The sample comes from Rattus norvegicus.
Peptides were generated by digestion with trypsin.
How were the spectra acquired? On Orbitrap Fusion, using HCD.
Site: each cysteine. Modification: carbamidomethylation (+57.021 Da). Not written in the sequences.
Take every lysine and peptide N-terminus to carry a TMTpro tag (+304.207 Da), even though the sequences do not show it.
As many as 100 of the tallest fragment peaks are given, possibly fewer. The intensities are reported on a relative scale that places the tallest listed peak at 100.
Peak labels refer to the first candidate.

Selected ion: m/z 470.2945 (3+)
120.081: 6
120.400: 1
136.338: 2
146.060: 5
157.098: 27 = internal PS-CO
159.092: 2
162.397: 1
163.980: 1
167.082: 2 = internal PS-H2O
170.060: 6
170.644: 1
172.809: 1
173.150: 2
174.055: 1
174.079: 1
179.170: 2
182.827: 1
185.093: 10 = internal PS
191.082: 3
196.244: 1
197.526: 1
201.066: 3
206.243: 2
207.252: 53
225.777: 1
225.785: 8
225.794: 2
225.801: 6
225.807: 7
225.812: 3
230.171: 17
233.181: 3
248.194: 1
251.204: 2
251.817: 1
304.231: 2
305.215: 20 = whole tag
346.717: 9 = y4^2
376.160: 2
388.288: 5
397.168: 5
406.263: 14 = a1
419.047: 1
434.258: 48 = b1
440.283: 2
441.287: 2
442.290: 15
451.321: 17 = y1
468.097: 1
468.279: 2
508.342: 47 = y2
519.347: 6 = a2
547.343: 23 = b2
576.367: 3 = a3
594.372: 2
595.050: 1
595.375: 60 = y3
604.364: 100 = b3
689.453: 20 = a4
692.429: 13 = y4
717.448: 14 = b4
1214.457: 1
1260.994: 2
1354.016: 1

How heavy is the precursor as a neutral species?
Mass (neutral) 1407.862 Da, computed as (m/z − 1.00728) × 3.

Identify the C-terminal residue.
K, lysine.

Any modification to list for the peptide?
No modifications to list.

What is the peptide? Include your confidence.
ELGLPSGK
Reliability: 99%

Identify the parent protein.
1-phosphatidylinositol 4,5-bisphosphate phosphodiesterase beta-4 (Plcb4, Q9QW07), residues 188 to 195 (shared; other genes: 1).

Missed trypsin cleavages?
Count: 0.

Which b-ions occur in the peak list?
b1, b2, b3 and b4.